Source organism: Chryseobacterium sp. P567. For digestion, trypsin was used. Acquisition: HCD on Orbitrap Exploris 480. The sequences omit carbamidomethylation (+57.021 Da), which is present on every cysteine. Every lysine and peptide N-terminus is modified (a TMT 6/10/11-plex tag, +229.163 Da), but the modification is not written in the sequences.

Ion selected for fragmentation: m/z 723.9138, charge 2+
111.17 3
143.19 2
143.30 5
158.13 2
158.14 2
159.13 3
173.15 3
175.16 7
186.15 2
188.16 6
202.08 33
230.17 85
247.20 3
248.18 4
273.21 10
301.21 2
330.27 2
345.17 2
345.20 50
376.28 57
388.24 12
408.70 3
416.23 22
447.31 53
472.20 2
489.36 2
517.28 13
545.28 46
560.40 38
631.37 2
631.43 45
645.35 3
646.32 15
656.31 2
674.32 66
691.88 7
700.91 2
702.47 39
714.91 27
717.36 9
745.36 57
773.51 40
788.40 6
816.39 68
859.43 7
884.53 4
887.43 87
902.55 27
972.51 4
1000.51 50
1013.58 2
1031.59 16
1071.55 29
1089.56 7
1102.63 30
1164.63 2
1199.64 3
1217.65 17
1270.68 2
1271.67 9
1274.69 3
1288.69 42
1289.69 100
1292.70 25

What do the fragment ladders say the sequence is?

Precursor m/z 723.9138, charge 2+, neutral mass 1445.813 Da.

For the y series, read from the C-terminus and start from water plus a proton (19.018):
y1 376.28: +357.26 = K(+229.16)
y2 447.31: +71.03 = A
y3 560.40: +113.09 = L/I
y4 631.43: +71.03 = A
y5 702.47: +71.04 = A
y6 773.51: +71.04 = A
y7 902.55: +129.04 = E
y8 1031.59: +129.04 = E
y9 1102.63: +71.04 = A
Delta mass, final y ion to intact peptide (MH+): 344.19 = D with the terminal +229.16

The b series is read from the N-terminus and starts from a proton (1.007):
b1 345.20: +344.19 = D with the terminal +229.16
b2 416.23: +71.03 = A
b3 545.28: +129.05 = E
b4 674.32: +129.04 = E
b5 745.36: +71.04 = A
b6 816.39: +71.03 = A
b7 887.43: +71.04 = A
b8 1000.51: +113.08 = L/I
b9 1071.55: +71.04 = A
Last b ion to whole peptide (MH+, less water): 357.26 = K(+229.16)

Match: DAEEAAALAK, calculated mass 1445.813 Da. These steps cannot tell L from I.

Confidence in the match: 0.99
Peak labels: y1 at 376.28, y2 at 447.31, y3 at 560.40, y4 at 631.43, y5 at 702.47, y6 at 773.51, y7 at 902.55, y8 at 1031.59, y9 at 1102.63, b1 at 345.20, b2 at 416.23, b3 at 545.28, b4 at 674.32, b5 at 745.36, b6 at 816.39, b7 at 887.43, b8 at 1000.51, b9 at 1071.55, y7-H2O at 884.53, y8-H2O at 1013.58, b4-H2O at 656.31, a2 at 388.24, a3 at 517.28, a4 at 646.32, a5 at 717.36, a6 at 788.40, a7 at 859.43, precursor-H2O^2+ at 714.91, tag ion at 230.17